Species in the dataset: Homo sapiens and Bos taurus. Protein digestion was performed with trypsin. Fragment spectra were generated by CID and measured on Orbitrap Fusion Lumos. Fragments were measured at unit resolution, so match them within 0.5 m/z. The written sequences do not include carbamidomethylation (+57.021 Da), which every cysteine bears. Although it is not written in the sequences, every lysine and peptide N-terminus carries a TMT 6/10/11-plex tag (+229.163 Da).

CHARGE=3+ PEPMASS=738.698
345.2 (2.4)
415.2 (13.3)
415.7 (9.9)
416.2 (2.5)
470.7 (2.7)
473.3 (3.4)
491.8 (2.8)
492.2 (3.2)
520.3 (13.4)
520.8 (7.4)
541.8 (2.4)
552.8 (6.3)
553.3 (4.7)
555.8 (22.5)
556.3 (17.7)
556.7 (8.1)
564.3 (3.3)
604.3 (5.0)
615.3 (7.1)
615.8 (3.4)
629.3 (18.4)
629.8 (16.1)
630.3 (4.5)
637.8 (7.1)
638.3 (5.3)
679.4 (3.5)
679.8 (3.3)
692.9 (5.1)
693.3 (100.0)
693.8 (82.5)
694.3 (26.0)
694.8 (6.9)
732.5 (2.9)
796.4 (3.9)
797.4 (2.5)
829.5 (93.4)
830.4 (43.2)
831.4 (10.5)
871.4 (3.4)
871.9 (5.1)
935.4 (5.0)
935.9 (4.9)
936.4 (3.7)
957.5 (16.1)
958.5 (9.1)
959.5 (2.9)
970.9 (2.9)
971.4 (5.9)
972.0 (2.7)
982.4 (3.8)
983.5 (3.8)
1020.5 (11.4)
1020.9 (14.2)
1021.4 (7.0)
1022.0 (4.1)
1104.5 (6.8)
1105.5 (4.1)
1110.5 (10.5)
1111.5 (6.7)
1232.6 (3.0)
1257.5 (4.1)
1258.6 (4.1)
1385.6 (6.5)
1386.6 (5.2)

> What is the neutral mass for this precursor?
Multiplying (m/z − 1.00728) by 3 gives a neutral mass of 2213.072 Da.

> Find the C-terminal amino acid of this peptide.
Residue: arginine (R).

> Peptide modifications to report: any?
Negative.

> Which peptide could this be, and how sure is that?
HWNEWGAFQPQMQAVR (prob. 99%)

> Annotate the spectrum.
y3 = 345.2, y7^2 = 415.2, y4 = 473.3, b5^2 = 491.8, b6^2 = 520.3, y9^2 = 552.8, b2 = 553.3, b7^2 = 555.8, y5 = 604.3, b8^2 = 629.3, b9^2 = 693.3, b4 = 796.4, b4 isotope = 797.4, y7 = 829.5, y7 isotope = 830.4, b12^2 = 871.4, b13^2 = 935.4, y8 = 957.5, y8 isotope = 958.5, b14^2 = 970.9, b5 = 982.4, b15^2 = 1020.9, y9 = 1104.5, y9 isotope = 1105.5, b7 = 1110.5, b7 isotope = 1111.5, y11 = 1232.6, b8 = 1257.5, b8 isotope = 1258.6, b9 = 1385.6, b9 isotope = 1386.6

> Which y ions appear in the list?
y3, y4, y5, y7, y8, y9 and y11.

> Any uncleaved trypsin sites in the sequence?
None.

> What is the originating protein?
Beta-crystallin B1 (CRYBB1, P07318, Bos taurus), residues 216 to 231.